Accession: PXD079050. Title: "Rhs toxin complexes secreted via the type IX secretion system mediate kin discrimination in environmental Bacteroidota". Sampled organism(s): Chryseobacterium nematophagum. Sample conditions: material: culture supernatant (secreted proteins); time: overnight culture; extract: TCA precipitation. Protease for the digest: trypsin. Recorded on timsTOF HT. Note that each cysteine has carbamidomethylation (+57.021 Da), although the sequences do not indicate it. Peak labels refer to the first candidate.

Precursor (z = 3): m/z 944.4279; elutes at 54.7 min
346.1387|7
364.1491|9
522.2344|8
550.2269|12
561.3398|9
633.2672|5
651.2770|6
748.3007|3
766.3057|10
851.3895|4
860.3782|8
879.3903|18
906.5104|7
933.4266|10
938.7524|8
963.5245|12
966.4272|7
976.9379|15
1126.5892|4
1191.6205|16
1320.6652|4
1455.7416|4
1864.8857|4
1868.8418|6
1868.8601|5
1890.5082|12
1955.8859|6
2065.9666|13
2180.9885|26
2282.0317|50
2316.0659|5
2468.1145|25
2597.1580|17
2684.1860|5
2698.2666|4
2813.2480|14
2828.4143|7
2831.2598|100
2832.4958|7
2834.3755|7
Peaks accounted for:
b3-H2O 346.1387
b3 364.1491
a4 522.2344
b4 550.2269
b5-H2O 633.2672
b5 651.2770
b6-H2O 748.3007
b6 766.3057
a7 851.3895
b7 879.3903
y16 2+ 933.4266
p-NH3 3+ 938.7524
b8 966.4272
y17 2+ 976.9379
y10 1191.6205
y11 1320.6652
y18 2065.9666
y19 2180.9885
y20 2282.0317
y21 2468.1145
y22 2597.1580
y23 2684.1860
p 2831.2598
Peptide: FSEWTDISPDSDMEPLFDAVCNKK (confidence 0.90)
PTMs: only the fixed ones | Elemental formula: C124H183N29O43S2 | Calculated monoisotopic mass: 2830.2466 Da | Share of listed intensity explained: 76% | Protein match: DUF3757 domain-containing protein (D1632_12385, A0A3M7L6R9) | Order not fixed by the main ion series: P9-M13, P15-K24